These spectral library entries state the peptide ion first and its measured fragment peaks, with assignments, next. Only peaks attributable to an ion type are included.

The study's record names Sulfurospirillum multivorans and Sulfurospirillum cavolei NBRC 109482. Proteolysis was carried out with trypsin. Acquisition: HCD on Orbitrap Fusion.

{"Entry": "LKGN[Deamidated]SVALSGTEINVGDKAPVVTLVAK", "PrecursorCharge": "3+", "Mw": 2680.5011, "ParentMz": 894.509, "masses": [129.102,130.086,147.113,169.134,185.128,197.128,214.119,218.150,242.186,299.208,301.151,317.218,414.235,430.303,501.267,513.340,531.351,600.336,648.899,671.374,705.921,762.462,784.456,826.541,856.814,888.506,897.578,906.018,949.534,1006.076,1025.672,1026.556,1041.595,1091.128,1117.607,1134.645,1158.600,1183.154,1192.159,1197.721,1211.667,1220.670,1410.833], "heights": [1000,51,122,48,50,47,60,182,265,45,53,122,212,48,51,56,84,68,48,72,51,50,95,277,192,90,167,101,204,136,78,68,210,102,66,241,75,42,75,197,57,509,69], "assignment": ["y1-H2O","y1-NH3","y1","int(PV-CO)","int(AL)","int(PV)","int(NV)","y2","b2","b3","int(KGN[Deamidated])","y3","b4","y4","b5","y10 2+","y5","b6","y13 2+","b7","y14 2+","y15 2+","b8","y8","y26 3+","precursor-H2O 3+","y9","y18 2+","y19 2+","y20 2+","y10","b21 2+","y21 2+","y22 2+","b23-H2O 2+","y23 2+","b12","b24 2+","y24 2+","y12","y25-H2O 2+","y25 2+","y14"]}
Assignment confidence: 99%

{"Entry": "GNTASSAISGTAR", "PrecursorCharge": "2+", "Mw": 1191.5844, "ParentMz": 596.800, "masses": [145.097,155.045,155.082,172.072,173.092,175.119,216.098,242.113,245.124,255.109,256.093,260.124,273.119,326.146,327.130,344.156,404.225,413.178,414.162,491.257,500.211,502.262,571.248,572.231,587.795,604.342,675.379,744.400,762.411,831.434,849.443,902.467,920.480,1021.528], "heights": [32,39,22,184,59,54,26,21,35,270,32,21,200,149,33,41,125,41,21,407,21,127,25,31,33,369,262,21,449,46,1000,24,341,92], "assignment": ["int(TA-CO)","b2-NH3","int(TA-H2O)","b2","int(TA)","y1","int(NT)","int(TAS-H2O)","a3","b3-H2O","b3-NH3","int(TAS)","b3","b4-H2O","b4-NH3","b4","y4","b5-H2O","b5-NH3","y5","b6-H2O","y11-H2O 2+","b7-H2O","b7-NH3","precursor-H2O 2+","y6","y7","y8-H2O","y8","y9-H2O","y9","y10-H2O","y10","y11"]}
Assignment confidence: 99%